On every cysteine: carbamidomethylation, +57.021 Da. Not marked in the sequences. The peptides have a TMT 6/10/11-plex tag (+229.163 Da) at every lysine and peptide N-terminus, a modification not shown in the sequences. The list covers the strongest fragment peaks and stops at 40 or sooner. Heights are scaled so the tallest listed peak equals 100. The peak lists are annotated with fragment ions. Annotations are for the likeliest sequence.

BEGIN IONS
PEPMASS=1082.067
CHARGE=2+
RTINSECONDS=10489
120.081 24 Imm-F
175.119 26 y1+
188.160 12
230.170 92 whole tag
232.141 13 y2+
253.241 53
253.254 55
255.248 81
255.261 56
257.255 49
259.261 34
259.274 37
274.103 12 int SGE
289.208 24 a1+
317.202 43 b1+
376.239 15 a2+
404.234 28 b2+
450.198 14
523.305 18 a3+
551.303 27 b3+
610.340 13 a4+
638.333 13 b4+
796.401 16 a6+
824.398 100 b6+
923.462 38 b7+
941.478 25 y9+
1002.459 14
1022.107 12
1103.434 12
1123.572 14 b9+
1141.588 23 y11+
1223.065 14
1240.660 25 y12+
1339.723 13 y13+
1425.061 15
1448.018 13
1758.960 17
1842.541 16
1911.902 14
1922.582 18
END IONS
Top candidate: SSFSGEVVTVFGSTGFLGR
Probability: 99%
Alternatives: none found
Molecular formula: C95[13C]4H152N23[15N]O30 | Calculated monoisotopic mass: 2162.1211 Da | Intensity explained: 53% | Bonds covered: 11 of 18 | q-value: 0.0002

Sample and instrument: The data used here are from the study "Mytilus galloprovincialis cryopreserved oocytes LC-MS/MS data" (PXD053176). Species of origin: Mytilus galloprovincialis. Sample details: material: oocytes; multiplexed conditions: seawater control, DMSO 1.5 M, ethylene glycol 1.5 M, each cryoprotectant with flash freezing or monitored slow freezing; fraction: 7. Digestion of the proteins employed trypsin. Spectrometer: LTQ Orbitrap Elite.